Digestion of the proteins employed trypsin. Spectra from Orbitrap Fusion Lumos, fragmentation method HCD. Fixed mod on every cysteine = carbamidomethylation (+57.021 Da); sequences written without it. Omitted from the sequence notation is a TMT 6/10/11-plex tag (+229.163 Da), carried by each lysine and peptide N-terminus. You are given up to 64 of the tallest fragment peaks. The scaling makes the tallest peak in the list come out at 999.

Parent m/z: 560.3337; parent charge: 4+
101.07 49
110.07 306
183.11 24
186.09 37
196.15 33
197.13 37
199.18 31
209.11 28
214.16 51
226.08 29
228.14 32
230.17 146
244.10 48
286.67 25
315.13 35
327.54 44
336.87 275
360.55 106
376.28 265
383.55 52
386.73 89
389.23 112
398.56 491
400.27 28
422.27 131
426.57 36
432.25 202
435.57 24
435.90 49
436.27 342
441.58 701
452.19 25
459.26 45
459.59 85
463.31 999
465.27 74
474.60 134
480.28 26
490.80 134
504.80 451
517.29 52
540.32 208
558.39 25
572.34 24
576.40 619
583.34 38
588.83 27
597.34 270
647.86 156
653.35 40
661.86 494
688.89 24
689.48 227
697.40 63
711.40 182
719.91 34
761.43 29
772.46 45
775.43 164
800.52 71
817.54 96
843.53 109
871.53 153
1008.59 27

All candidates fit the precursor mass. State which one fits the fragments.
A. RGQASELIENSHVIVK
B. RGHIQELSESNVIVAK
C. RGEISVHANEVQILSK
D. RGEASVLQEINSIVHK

RGEISVHANEVQILSK, candidate C. Matching the b and y ions to the spectrum gives 1 for A, 1 for B, 24 for C and 3 for D.

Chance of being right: 99%
Peaks accounted for: 376.28 [y1 +K], 463.31 [y2 +S], 576.40 [y3 +L], 689.48 [y4 +I], 817.54 [y5 +Q], 572.34 [b3 +RGE], 286.67 [b3++], 772.46 [b5 +IS], 386.73 [b5++], 871.53 [b6 +V], 436.27 [b6++], 1008.59 [b7 +H], 504.80 [b7++], 336.87 [b7+++], 540.32 [b8++ +A], 360.55 [b8+++], 597.34 [b9++ +N], 398.56 [b9+++], 661.86 [b10++ +E], 441.58 [b10+++], 711.40 [b11++ +V], 474.60 [b11+++], 775.43 [b12++ +Q], 517.29 [b12+++], 558.39 [y3-H2O], 800.52 [y5-NH3], 400.27 [y5-H2O++], 588.83 [b9-NH3++], 653.35 [b10-NH3++], 843.53 [a6], 186.09 [int(AN)], 209.11 [int(HA)], 226.08 [int(NE-H2O)], 228.14 [int(VQ)], 244.10 [int(NE)], 315.13 [int(ANE)], 452.19 [int(HANE)], 101.07 [immonium Q], 110.07 [immonium H], 230.17 [whole tag]